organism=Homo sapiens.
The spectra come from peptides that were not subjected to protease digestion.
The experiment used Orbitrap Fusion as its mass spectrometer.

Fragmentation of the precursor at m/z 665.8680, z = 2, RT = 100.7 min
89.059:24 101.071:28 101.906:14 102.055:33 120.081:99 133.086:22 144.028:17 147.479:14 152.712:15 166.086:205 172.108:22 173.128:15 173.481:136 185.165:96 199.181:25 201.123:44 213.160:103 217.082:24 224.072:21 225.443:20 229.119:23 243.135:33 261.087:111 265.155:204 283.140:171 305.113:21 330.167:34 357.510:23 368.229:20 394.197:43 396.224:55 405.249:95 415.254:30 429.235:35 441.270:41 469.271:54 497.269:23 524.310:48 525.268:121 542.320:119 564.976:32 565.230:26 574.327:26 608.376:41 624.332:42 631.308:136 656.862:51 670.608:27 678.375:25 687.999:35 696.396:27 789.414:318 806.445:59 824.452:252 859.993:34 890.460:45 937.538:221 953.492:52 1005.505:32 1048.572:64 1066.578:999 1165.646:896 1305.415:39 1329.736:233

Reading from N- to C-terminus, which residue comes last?
F = phenylalanine.

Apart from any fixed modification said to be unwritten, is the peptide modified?
No reportable modification.

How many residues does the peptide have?
A total of 12 residues.

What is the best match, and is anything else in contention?
VLIDTPGQIEVF
Conf.: 99%

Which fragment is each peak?
immonium Q (101.071) | immonium E (102.055) | immonium F (120.081) | y1 (166.086) | a2 (185.165) | internal ID-CO (201.123) | b2 (213.160) | internal DT (217.082) | internal ID (229.119) | internal IE (243.135) | y2 (265.155) | internal PGQ (283.140) | internal IDT (330.167) | y3 (394.197) | internal PGQI (396.224) | b4 (441.270) | b5-H2O (524.310) | internal PGQIE (525.268) | b5 (542.320) | internal PGQIEV (624.332) | p-H2O++ (656.862) | b7 (696.396) | y7 (789.414) | b8-H2O (806.445) | b8 (824.452) | y8 (890.460) | b9 (937.538) | b10-H2O (1048.572) | b10 (1066.578) | b11 (1165.646)